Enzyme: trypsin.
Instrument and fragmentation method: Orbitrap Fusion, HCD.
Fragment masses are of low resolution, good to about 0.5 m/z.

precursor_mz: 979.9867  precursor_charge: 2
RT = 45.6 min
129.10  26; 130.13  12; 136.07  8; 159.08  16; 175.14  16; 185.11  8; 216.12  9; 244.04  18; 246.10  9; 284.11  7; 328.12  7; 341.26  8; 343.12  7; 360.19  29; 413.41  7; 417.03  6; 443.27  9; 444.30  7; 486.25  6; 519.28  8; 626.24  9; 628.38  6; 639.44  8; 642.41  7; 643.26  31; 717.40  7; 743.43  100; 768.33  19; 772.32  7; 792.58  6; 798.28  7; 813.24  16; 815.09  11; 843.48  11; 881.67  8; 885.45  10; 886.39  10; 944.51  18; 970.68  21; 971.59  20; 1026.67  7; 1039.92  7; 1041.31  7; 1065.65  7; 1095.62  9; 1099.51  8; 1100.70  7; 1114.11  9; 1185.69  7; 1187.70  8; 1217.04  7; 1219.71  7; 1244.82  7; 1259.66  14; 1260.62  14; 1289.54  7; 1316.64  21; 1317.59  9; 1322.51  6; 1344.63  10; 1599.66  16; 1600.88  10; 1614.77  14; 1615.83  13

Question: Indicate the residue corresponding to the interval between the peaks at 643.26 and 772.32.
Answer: Gap 129.06: glutamate (E), residue mass 129.04.

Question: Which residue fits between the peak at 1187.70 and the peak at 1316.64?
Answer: The spacing comes out at 128.94. That corresponds to glutamate (E), residue mass 129.04.

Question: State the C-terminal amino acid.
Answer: It is arginine (R).

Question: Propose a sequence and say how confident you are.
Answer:
#1 MNIDTREITLEPADNAR (prob. 99%)

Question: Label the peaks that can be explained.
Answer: 175.14: y1; 360.19: y3; 643.26: y6; 772.32: y7; 885.45: y8; 443.27: y8^2; 1099.51: y10; 743.43: y13^2; 1187.70: b10; 1316.64: b11; 1599.66: b14; 343.12: y3-NH3; 626.24: y6-NH3; 341.26: b3-H2O; 843.48: b7-NH3; 246.10: b2 or y2; 1317.59: b11 isotope